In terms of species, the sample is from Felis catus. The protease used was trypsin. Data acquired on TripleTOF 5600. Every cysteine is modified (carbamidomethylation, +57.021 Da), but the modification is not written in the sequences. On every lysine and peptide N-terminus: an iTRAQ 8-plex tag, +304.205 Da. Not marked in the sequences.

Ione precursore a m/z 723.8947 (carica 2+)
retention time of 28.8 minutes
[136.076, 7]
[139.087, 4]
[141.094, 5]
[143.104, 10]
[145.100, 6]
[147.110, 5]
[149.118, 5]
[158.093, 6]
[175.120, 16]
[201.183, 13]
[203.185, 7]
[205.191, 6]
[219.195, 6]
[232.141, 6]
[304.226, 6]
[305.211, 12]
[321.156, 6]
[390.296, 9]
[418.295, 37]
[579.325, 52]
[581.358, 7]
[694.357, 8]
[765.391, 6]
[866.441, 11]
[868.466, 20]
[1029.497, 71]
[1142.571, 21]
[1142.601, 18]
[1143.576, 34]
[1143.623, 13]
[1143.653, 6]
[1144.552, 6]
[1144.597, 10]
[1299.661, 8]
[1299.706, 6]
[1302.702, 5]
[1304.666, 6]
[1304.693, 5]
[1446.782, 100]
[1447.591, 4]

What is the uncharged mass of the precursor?
1445.775 Da, which is the difference m/z − 1.00728 multiplied by 2.

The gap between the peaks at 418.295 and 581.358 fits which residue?
The difference is 163.063, which corresponds to tyrosine (Y), residue mass 163.063.

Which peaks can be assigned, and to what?
175.120 [y1 +R] | 579.325 [y4 +IQY] | 694.357 [y5 +D] | 765.391 [y6 +A] | 866.441 [y7 +T] | 1029.497 [y8 +Y] | 418.295 [b1 +I] | 581.358 [b2 +Y] | 868.466 [b5 +TAD] | 158.093 [y1-17] | 321.156 [y2-17] | 390.296 [a1] | 1446.782 [precursor] | 136.076 [immonium Y] | 305.211 [tag ion]

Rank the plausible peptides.
IYTADIQYR (very high)

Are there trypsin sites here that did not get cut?
No.

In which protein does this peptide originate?
VWFA domain-containing protein (ITGA1, A0ABI7XSL0), residues 725 to 733.

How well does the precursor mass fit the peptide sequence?
Theoretical m/z 723.8983; mass error -5.0 ppm.

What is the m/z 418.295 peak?
The peak at m/z 418.295 comes from b1, that is, the first residue (I), charge 1+.